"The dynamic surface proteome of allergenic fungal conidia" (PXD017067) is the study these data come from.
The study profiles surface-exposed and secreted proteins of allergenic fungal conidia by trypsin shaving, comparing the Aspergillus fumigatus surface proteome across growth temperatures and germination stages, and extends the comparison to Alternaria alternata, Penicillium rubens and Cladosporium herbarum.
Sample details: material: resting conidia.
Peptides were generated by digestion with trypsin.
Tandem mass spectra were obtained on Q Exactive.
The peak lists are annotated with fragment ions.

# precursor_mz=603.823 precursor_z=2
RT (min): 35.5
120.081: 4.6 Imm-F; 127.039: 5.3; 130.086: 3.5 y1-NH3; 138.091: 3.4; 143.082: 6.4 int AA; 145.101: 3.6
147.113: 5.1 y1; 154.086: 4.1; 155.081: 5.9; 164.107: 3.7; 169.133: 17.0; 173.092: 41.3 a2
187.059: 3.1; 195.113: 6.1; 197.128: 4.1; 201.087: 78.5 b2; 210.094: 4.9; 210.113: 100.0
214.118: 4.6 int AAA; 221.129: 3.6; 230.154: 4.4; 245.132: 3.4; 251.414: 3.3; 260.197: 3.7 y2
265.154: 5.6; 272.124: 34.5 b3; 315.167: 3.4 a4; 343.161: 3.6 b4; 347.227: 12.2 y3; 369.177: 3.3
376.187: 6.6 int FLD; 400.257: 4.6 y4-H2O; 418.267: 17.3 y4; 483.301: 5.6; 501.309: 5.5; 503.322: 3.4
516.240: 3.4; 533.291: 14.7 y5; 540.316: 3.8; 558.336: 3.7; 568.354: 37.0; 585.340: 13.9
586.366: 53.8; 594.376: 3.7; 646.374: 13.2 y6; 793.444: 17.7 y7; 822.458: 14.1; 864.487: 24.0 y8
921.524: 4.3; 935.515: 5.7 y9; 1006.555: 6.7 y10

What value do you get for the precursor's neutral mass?
Mass (neutral) 1205.631 Da, computed as (m/z − 1.00728) × 2.

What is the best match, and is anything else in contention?
AEAAAFLDASIK [high]

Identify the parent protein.
Cell wall protein, putative (AFUA_3G08110, Q4WX38, Aspergillus fumigatus), residues 108 to 119.

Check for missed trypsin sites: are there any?
None were missed.

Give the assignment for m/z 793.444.
m/z 793.444 is assigned as y7, that is, the last 7 residues (FLDASIK), charge 1+.

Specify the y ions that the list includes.
y1, y2, y3, y4, y5, y6, y7, y8, y9 and y10.